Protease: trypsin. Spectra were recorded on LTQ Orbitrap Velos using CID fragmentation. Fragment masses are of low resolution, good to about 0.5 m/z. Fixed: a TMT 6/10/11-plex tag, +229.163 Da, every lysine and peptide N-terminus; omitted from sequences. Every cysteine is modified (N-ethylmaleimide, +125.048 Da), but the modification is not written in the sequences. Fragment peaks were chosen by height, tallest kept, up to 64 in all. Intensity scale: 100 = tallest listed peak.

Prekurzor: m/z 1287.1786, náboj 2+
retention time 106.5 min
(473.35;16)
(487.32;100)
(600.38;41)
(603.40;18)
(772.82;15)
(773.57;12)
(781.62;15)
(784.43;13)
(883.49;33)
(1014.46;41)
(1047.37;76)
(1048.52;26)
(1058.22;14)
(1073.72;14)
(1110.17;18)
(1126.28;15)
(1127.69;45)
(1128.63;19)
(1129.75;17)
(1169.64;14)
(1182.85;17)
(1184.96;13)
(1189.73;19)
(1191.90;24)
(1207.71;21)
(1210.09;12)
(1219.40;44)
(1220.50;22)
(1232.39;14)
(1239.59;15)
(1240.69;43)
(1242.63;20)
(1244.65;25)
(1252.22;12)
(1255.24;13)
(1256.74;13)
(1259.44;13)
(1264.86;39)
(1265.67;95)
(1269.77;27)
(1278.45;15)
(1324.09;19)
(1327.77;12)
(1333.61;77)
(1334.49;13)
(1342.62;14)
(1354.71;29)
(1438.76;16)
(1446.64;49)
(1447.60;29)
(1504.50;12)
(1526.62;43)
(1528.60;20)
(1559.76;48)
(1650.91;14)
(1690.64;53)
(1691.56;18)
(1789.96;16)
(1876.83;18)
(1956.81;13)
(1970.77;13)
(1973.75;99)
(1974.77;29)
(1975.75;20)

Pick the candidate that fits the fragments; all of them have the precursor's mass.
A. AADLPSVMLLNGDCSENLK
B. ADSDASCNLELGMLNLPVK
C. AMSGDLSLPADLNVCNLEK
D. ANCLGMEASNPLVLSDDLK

AADLPSVMLLNGDCSENLK, candidate A.

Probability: 0.99
Fragment assignments: 487.32 b3; 600.38 b4; 603.40 y3; 784.43 b6; 883.49 b7; 1014.46 b8; 1047.37 y6; 1048.52 y6 isotope; 1127.69 b9; 1128.63 b9 isotope; 1219.40 y8; 1220.50 y8 isotope; 1240.69 b10; 1278.45 prec-H2O^2+; 1333.61 y9; 1334.49 y9 isotope; 1354.71 b11; 1446.64 y10; 1447.60 y10 isotope; 1526.62 b13; 1559.76 y11; 1690.64 y12; 1691.56 y12 isotope; 1789.96 y13; 1876.83 y14; 1956.81 y15-NH3; 1970.77 b16; 1973.75 y15; 1974.77 y15 isotope